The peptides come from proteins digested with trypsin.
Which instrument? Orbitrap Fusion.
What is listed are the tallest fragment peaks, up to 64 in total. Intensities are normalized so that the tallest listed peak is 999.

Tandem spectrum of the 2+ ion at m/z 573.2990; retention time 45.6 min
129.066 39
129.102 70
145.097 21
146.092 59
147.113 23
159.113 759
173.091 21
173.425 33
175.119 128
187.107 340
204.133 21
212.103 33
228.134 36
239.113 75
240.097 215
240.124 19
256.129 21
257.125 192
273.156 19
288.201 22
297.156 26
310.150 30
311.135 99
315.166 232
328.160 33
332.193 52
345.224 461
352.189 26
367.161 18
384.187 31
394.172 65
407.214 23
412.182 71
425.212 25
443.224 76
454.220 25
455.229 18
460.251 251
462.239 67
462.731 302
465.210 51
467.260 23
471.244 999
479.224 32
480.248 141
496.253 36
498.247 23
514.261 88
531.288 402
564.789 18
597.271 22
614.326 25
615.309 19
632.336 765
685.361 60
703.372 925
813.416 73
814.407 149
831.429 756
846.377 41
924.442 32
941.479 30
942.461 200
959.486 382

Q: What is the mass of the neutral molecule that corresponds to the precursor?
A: Neutral mass: 1144.583 Da; formula: (m/z − 1.00728) × 2.

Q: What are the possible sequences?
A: SVQQATADGIR 99%

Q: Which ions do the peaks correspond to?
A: 175.12 is y1, 288.20 is y2, 345.22 is y3, 460.25 is y4, 531.29 is y5, 632.34 is y6, 703.37 is y7, 352.19 is y7^2+, 831.43 is y8, 959.49 is y9, 480.25 is y9^2+, 187.11 is b2, 315.17 is b3, 443.22 is b4, 514.26 is b5, 615.31 is b6, 614.33 is y6-H2O, 685.36 is y7-H2O, 813.42 is y8-H2O, 814.41 is y8-NH3, 407.21 is y8-H2O^2+, 941.48 is y9-H2O, 942.46 is y9-NH3, 471.24 is y9-H2O^2+, 297.16 is b3-H2O, 425.21 is b4-H2O, 496.25 is b5-H2O, 159.11 is a2, 564.79 is parent-NH3^2+, 145.10 is internal AT-CO, 173.09 is internal AT, 228.13 is internal VQ, 257.13 is internal QQ, 328.16 is internal QQA

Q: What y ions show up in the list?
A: y1, y2, y3, y4, y5, y6, y7, y8 and y9.